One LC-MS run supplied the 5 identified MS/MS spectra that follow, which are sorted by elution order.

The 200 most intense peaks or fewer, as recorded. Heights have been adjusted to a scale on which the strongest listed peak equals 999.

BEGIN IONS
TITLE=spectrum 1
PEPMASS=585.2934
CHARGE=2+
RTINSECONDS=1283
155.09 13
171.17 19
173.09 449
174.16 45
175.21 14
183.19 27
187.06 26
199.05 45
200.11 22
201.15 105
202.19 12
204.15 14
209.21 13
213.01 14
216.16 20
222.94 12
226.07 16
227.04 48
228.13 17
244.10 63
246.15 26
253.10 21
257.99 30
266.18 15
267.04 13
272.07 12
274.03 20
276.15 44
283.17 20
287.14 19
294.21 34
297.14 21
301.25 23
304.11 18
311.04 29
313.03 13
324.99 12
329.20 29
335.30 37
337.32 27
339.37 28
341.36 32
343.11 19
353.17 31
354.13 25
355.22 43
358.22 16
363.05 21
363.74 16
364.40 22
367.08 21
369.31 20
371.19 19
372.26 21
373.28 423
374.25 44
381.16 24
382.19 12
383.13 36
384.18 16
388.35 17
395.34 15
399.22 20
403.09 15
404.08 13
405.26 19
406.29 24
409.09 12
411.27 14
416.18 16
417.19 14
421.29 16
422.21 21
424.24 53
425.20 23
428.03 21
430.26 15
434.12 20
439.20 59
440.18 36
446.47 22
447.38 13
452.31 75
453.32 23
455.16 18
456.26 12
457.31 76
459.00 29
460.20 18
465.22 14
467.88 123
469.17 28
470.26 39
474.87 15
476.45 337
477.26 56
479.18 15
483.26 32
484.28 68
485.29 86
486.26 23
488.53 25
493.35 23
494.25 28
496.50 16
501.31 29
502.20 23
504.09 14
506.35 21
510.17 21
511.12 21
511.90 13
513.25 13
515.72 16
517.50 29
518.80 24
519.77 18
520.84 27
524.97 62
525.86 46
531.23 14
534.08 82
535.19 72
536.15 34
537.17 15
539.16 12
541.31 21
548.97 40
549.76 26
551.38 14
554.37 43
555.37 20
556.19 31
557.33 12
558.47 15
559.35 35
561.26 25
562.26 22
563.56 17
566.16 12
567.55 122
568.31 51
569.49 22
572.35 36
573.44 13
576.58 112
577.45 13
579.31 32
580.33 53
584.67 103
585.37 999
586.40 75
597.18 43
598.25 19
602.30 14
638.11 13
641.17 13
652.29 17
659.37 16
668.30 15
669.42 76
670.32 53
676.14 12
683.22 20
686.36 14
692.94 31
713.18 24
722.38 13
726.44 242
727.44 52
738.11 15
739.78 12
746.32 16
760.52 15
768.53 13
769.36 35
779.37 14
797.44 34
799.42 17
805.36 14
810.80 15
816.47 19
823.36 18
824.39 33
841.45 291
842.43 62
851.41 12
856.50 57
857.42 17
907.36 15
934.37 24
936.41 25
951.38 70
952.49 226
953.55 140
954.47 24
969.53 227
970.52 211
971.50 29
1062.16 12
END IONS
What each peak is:
276.15	y2 +EK
373.28	y3 +P
572.35	y5 +AQ
335.30	y6 2+ +P
726.44	y7 +G
841.45	y8 +N[+0.9840]
969.53	y9 +Q
485.29	y9 2+
201.15	b2 +TV
329.20	b3 +Q
797.44	b8
355.22	y3-H2O
554.37	y5-H2O
952.49	y9-NH3
476.45	y9-H2O 2+
183.19	b2-H2O
580.33	b6-H2O
173.09	a2
301.25	a3
576.58	precursor-H2O 2+
374.25	y3 13C
573.44	y5 13C
727.44	y7 13C
842.43	y8 13C
953.55	y9-NH3 13C
Likeliest peptide: TVQN[+0.9840]GPAQPEK
Reliability: secure, 98%
Modifications: deamidation on N4; Precursor error: -0.1 ppm; Measured neutral mass: 1168.572 Da

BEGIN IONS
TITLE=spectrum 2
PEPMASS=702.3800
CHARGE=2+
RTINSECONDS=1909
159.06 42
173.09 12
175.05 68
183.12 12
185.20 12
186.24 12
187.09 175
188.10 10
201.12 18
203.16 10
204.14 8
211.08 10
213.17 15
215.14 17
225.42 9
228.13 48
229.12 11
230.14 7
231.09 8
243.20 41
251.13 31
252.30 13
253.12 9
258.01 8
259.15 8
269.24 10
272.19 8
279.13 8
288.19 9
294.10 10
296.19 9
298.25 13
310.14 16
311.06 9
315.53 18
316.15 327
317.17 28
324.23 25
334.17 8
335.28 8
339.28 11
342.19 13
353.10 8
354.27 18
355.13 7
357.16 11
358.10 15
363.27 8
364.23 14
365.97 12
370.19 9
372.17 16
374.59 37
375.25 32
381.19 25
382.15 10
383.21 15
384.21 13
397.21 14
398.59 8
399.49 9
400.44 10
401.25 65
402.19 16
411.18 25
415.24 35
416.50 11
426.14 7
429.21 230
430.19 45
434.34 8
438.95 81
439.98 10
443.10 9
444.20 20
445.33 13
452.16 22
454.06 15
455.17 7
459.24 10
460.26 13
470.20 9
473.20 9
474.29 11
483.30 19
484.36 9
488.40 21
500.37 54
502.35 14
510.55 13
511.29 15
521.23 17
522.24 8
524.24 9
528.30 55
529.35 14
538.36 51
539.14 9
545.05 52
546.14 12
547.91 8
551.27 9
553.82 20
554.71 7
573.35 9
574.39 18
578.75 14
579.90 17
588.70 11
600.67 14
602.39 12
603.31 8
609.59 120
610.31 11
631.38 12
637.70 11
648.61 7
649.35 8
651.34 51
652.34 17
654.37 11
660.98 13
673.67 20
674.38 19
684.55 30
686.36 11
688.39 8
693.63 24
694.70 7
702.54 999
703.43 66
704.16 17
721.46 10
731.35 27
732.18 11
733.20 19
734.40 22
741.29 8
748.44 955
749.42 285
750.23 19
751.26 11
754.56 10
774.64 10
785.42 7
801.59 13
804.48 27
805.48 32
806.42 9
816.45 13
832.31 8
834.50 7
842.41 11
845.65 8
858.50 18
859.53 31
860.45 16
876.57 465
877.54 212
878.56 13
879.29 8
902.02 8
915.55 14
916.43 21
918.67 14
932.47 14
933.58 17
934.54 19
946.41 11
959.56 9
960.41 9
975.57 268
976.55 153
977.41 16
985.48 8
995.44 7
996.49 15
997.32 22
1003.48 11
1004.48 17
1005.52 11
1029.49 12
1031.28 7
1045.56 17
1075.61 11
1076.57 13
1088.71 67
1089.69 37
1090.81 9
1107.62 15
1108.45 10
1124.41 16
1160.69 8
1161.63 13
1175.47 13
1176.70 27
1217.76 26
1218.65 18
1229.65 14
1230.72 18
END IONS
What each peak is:
175.05	y1 +R
375.25	y3 +AE
538.36	y4 +Y
651.34	y5 +I
748.44	y6 +P
876.57	y7 +K
438.95	y7 2+
975.57	y8 +V
488.40	y8 2+
1088.71	y9 +L
545.05	y9 2+
1217.76	y10 +E
609.59	y10 2+
187.09	b2 +GE
316.15	b3 +E
429.21	b4 +L
528.30	b5 +V
731.35	y6-NH3
859.53	y7-NH3
411.18	b4-H2O
159.06	a2
401.25	a4
500.37	a5
430.19	b4 13C
529.35	b5 13C
652.34	y5 13C
732.18	y6-NH3 13C
749.42	y6 13C
860.45	y7-NH3 13C
877.54	y7 13C
976.55	y8 13C
1089.69	y9 13C
1218.65	y10 13C
Likeliest peptide: GEELVKPIYAER
Reliability: secure, 99%
Modifications: none; Precursor error: -0.1 ppm; Measured neutral mass: 1402.745 Da

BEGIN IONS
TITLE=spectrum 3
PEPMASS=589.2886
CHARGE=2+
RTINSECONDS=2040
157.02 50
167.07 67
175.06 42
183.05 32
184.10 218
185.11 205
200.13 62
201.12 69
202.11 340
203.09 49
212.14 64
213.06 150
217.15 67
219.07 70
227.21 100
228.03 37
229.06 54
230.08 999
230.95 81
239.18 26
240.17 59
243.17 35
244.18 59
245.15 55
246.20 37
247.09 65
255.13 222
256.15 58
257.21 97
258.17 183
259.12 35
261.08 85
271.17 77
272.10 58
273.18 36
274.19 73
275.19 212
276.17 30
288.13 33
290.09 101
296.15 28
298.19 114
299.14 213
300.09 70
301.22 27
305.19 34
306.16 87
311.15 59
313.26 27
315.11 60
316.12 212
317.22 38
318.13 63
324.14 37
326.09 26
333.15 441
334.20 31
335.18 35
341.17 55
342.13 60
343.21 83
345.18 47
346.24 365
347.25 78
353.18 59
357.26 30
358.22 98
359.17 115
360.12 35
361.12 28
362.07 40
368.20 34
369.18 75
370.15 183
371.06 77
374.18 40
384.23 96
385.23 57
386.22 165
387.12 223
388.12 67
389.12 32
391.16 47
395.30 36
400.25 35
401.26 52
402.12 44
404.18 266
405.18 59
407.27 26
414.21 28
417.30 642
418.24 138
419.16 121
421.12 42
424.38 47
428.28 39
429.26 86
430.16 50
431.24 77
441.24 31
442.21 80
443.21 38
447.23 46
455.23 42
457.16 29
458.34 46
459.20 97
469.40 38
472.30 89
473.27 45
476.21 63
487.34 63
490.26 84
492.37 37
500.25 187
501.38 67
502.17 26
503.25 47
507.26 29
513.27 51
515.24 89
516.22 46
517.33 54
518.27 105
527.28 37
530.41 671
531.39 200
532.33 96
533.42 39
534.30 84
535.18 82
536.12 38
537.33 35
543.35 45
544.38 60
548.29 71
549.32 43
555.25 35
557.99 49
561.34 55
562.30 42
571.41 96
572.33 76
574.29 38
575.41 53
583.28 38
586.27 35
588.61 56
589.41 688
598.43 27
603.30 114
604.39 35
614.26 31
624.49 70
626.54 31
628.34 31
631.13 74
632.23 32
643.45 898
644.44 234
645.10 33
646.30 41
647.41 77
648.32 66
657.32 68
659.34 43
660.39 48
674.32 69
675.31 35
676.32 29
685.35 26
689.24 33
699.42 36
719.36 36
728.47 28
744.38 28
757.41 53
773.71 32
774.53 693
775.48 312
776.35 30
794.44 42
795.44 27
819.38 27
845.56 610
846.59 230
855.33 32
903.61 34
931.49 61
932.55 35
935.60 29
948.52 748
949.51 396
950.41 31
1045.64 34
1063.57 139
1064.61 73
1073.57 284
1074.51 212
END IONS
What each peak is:
275.19	y2 +QK
346.24	y3 +A
417.30	y4 +A
530.41	y5 +L
643.45	y6 +L
774.53	y7 +M
845.56	y8 +A
948.52	y9 +C
1063.57	y10 +D
230.08	b2 +ND
333.15	b3 +C
404.18	b4 +A
257.21	y2-H2O
258.17	y2-NH3
212.14	b2-H2O
213.06	b2-NH3
315.11	b3-H2O
316.12	b3-NH3
386.22	b4-H2O
387.12	b4-NH3
518.27	b5-NH3
744.38	b7-NH3
202.11	a2
305.19	a3
388.12	b4-NH3 13C
405.18	b4 13C
418.24	y4 13C
531.39	y5 13C
644.44	y6 13C
775.48	y7 13C
846.59	y8 13C
949.51	y9 13C
1064.61	y10 13C
Likeliest peptide: NDCAMLLAAQK
Reliability: secure, 99%
Modifications: none; Precursor error: -0.4 ppm; Measured neutral mass: 1176.563 Da

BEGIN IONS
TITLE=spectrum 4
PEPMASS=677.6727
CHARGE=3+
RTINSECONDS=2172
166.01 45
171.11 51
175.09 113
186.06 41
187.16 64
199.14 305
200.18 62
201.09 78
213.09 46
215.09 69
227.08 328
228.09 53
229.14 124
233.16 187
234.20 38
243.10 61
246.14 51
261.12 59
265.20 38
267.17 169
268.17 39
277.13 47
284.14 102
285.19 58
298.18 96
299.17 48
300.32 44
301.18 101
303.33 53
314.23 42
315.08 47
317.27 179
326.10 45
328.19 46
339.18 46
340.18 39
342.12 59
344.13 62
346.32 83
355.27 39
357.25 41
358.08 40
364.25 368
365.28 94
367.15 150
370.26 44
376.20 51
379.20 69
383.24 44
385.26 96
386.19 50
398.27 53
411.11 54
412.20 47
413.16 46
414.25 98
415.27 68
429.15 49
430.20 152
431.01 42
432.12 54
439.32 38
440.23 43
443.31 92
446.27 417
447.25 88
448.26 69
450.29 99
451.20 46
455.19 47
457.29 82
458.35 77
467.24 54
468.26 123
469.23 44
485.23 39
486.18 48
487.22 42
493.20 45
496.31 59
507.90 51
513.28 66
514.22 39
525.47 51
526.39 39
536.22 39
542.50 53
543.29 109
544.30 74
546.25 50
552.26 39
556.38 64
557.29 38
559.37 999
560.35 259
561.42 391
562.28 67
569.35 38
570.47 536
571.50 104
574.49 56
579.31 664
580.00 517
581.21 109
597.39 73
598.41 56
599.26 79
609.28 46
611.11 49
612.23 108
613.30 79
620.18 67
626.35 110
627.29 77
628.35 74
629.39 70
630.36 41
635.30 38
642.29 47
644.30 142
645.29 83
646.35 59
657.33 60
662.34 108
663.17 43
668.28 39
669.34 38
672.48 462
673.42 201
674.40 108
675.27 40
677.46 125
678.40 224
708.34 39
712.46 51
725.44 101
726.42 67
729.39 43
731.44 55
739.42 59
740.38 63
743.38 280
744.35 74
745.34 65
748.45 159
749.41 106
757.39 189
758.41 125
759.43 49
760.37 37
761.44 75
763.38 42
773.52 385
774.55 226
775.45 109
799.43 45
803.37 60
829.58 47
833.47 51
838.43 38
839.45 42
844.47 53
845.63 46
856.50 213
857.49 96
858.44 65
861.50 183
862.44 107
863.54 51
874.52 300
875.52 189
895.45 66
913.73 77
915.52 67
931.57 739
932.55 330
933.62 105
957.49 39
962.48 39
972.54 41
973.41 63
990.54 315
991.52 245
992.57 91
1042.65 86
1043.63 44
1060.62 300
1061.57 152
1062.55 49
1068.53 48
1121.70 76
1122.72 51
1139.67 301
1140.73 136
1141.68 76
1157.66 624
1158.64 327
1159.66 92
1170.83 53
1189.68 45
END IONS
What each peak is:
175.09	y1 +R
317.27	y3 +AA
446.27	y4 +E
559.37	y5 +L
672.48	y6 +I
773.52	y7 +T
874.52	y8 +T
931.57	y9 +G
1060.62	y10 +E
1157.66	y11 +P
229.14	b2 +IN[+0.9840]
414.25	b4 +GQ
543.29	b5 +E
1042.65	y10-H2O
757.39	b7-H2O
570.47	b11-H2O 2+ or y11-H2O 2+
579.31	b11 2+ or y11 2+
856.50	y8-H2O or b8-H2O
447.25	y4 13C
560.35	y5 13C
673.42	y6 13C
774.55	y7 13C
875.52	y8 13C
932.55	y9 13C
1061.57	y10 13C
1158.64	y11 13C
Likeliest peptide: IN[+0.9840]GQEMTVPEGTTILEAAR
Reliability: probable, 95%
Modifications: deamidation on N2; Precursor error: -1.4 ppm; Measured neutral mass: 2029.996 Da

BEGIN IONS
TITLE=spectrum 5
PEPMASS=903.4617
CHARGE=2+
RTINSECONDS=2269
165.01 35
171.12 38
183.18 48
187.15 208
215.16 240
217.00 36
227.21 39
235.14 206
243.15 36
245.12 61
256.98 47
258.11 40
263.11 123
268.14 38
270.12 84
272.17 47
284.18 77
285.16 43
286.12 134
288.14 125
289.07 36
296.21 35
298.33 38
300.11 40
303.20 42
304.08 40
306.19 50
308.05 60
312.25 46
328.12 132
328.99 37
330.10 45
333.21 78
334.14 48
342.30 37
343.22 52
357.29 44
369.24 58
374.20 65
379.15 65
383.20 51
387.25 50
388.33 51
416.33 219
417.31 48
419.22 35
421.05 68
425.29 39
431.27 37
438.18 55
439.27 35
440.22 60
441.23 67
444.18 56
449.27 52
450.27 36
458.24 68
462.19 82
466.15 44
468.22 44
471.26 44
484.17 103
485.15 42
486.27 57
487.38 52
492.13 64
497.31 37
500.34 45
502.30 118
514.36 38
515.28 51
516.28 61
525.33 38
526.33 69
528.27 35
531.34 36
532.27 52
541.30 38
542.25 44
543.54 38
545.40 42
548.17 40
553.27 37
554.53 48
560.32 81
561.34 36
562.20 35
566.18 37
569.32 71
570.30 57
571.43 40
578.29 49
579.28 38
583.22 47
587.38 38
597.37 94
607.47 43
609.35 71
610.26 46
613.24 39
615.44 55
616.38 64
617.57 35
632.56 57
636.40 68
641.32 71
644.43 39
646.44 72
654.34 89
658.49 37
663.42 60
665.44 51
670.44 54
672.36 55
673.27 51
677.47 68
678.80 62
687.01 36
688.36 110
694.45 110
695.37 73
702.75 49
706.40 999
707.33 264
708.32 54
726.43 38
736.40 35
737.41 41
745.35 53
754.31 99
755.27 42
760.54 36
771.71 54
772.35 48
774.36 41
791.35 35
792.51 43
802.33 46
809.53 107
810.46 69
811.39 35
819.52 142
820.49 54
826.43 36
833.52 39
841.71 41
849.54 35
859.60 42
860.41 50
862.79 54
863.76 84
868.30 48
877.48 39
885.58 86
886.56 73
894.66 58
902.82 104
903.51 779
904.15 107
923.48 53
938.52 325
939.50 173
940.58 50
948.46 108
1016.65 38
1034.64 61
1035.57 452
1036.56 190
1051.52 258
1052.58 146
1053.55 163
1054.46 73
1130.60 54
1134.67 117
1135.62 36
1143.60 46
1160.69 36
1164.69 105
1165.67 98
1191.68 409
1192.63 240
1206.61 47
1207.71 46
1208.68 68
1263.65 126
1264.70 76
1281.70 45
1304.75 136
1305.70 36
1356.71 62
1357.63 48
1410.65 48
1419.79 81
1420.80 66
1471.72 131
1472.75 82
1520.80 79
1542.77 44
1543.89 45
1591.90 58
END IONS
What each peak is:
333.21	y3 +GEK
462.19	y4 +E
609.35	y5 +F
706.40	y6 +P
819.52	y7 +I
948.46	y8 +E
1035.57	y9 +S
1134.67	y10 +V
1191.68	y11 +G
1304.75	y12 +L
1419.79	y13 +D
1520.80	y14 +T
1591.90	y15 +A
215.16	b2 +TL
286.12	b3 +A
387.25	b4 +T
502.30	b5 +D
615.44	b6 +L
672.36	b7 +G
688.36	y6-H2O
369.24	b4-H2O
484.17	b5-H2O
597.37	b6-H2O
654.34	b7-H2O
187.15	a2
644.43	a7
485.15	b5-H2O 13C
707.33	y6 13C
820.49	y7 13C
1036.56	y9 13C
1135.62	y10 13C
1192.63	y11 13C
1305.70	y12 13C
1420.80	y13 13C
Likeliest peptide: TLATDLGVSEIPFEGEK
Reliability: secure, 99%
Modifications: none; Precursor error: -0.3 ppm; Measured neutral mass: 1804.909 Da

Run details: Sample conditions: organism: enrichment culture (Acetobacterium wieringae and Comamonas sp.); material: cells; medium: H2/bicarbonate minimal medium; treatment: isoprene; time: 10 days. Enzymatic digestion was performed using trypsin. Data were collected with HCD fragmentation on Orbitrap Fusion Lumos. Expect fragment mass errors of up to 0.5 m/z.